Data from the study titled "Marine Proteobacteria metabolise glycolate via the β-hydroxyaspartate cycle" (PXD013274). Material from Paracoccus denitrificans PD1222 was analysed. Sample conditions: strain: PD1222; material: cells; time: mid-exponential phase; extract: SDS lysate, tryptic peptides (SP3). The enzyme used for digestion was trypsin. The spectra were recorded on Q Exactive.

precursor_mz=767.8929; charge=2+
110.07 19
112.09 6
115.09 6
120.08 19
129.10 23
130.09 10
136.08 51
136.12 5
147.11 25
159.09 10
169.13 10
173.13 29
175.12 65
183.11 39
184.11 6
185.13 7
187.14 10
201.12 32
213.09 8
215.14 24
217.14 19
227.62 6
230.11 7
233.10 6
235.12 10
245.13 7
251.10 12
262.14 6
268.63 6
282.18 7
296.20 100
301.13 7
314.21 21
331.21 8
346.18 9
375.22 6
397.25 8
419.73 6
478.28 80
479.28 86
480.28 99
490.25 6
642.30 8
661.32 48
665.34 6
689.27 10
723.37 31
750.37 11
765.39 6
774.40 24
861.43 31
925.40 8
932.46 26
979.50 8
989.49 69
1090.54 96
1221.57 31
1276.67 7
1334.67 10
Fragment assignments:
m/z 147.11: y1
m/z 262.14: y2
m/z 375.22: y3
m/z 490.25: y4
m/z 661.32: y6
m/z 774.40: y7
m/z 861.43: y8
m/z 932.46: y9
m/z 989.49: y10
m/z 1090.54: y11
m/z 1221.57: y12
m/z 1334.67: y13
m/z 201.12: b2
m/z 314.21: b3
m/z 129.10: y1-H2O
m/z 130.09: y1-NH3
m/z 183.11: b2-H2O
m/z 296.20: b3-H2O
m/z 173.13: a2
m/z 187.14: internal-TL-CO
m/z 215.14: internal-TL
m/z 217.14: internal-LM-CO
m/z 230.11: internal-TGA
m/z 233.10: internal-MT
m/z 245.13: internal-LM
m/z 346.18: internal-TLM
Possible sequences:
1) VTLMTGASLGNDLDK - 0.99
Mods: none
Calculated monoisotopic mass: 1533.7709 Da
Intensity explained: 53%
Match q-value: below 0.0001
Measured neutral mass: 1533.771 Da